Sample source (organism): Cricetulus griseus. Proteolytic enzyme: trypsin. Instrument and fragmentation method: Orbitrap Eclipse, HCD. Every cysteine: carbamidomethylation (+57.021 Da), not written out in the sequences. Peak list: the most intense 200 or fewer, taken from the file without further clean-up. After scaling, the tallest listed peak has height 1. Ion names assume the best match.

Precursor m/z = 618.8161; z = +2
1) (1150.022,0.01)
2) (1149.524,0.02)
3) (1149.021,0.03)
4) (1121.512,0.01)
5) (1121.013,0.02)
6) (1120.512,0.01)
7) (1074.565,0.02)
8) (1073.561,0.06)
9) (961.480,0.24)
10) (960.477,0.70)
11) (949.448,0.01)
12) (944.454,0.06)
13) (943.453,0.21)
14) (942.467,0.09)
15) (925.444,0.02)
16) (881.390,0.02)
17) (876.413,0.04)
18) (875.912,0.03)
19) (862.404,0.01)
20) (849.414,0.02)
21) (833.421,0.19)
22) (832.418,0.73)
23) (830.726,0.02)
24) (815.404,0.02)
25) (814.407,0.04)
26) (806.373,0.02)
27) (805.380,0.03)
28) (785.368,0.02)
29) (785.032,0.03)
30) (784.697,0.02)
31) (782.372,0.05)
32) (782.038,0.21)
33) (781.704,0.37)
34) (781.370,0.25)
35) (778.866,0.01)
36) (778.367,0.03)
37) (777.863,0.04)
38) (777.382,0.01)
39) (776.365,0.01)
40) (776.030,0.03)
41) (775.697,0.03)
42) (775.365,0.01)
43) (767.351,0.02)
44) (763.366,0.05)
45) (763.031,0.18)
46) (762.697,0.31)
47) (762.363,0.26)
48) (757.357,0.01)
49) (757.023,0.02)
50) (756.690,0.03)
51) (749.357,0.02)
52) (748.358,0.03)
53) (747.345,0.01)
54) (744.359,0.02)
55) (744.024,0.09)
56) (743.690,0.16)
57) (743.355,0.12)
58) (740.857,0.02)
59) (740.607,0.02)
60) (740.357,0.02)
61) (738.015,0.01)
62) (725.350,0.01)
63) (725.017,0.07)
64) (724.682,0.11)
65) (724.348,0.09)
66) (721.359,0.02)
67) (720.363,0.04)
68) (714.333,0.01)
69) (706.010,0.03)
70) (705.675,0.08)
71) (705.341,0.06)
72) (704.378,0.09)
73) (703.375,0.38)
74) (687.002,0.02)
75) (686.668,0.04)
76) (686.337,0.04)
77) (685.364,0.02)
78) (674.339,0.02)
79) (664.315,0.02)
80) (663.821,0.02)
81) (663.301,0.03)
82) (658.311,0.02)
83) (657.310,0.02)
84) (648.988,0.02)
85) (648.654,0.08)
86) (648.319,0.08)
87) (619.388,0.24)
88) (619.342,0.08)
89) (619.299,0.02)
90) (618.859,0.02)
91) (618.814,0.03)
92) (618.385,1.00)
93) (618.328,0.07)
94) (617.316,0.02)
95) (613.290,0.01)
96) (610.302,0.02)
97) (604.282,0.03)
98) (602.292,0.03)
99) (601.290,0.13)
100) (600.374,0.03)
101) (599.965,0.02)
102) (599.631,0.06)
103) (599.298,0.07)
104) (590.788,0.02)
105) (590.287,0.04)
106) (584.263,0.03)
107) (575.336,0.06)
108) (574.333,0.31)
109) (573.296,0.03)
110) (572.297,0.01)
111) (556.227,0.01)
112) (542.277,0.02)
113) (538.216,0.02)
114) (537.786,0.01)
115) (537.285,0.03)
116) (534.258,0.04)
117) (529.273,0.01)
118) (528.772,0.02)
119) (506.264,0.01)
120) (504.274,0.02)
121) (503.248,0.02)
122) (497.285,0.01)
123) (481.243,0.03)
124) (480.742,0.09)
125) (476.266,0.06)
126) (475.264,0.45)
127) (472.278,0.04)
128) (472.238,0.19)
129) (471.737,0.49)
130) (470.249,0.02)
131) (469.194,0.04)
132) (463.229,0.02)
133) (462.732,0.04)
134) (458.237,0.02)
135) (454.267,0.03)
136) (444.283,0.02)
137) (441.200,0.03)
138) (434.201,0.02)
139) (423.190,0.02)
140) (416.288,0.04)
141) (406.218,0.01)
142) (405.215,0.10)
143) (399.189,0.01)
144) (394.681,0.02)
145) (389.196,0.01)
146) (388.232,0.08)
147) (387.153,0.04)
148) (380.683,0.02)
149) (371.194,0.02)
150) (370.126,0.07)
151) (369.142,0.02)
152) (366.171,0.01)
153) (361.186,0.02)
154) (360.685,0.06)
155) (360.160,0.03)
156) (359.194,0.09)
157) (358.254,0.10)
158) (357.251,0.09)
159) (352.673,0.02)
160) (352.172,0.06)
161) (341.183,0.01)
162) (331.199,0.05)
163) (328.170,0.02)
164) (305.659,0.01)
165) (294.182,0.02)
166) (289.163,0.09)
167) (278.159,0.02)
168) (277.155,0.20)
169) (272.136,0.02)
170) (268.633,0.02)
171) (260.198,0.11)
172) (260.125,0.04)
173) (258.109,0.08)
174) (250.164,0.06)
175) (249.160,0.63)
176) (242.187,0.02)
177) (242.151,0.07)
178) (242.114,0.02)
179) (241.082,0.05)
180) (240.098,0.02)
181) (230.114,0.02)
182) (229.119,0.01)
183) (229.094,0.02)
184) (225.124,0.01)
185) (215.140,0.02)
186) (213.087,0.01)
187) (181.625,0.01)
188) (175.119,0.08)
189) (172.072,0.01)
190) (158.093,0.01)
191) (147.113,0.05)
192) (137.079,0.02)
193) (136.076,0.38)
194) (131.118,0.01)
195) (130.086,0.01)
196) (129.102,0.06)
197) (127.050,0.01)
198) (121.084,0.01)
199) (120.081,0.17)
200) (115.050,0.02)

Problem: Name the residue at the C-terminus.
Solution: R, that is, arginine.

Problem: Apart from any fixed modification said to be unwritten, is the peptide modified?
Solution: The answer is no.

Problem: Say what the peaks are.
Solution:
ion	m/z
y1	175.119
y2	289.163
y3	388.232
y4	475.264
y5	574.333
y6	703.375
y7	832.418
y8	960.477
y8++	480.742
y9	1073.561
y9++	537.285
b2	277.155
b3	405.215
b4	534.258
b5	663.301
b6	762.363
y1-NH3	158.093
y2-NH3	272.136
y4-NH3	458.237
y6-H2O	685.364
y7-H2O	814.407
y8-H2O	942.467
y8-NH3	943.453
y8-H2O++	471.737
y9-NH3++	528.772
a2	249.160
a4	506.264
prec-NH3++	610.302
prec++	618.814
internal-EV	229.119
internal-QE-CO	230.114
internal-QE-H2O	240.098
internal-LQ	242.151
internal-QE	258.109
internal-QEE-H2O	369.142
internal-LQE	371.194
internal-QEE	387.153
immonium Y	136.076
immonium Y iso1	137.079
a2 iso1	250.164
b2 iso1	278.159
b3 iso1	406.218
y8-H2O++ iso1	472.238
y4 iso1	476.266
y8++ iso1	481.243
y9-NH3++ iso1	529.273
y9++ iso1	537.786
y5 iso1	575.336
y6 iso1	704.378
b6 iso1	763.366
y7-H2O iso1	815.404
y7 iso1	833.421
y8-NH3 iso1	944.454
y8 iso1	961.480
y9 iso1	1074.565

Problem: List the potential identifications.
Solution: YLQEEVSVNR (prob. 99%)

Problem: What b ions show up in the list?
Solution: b2, b3, b4, b5 and b6.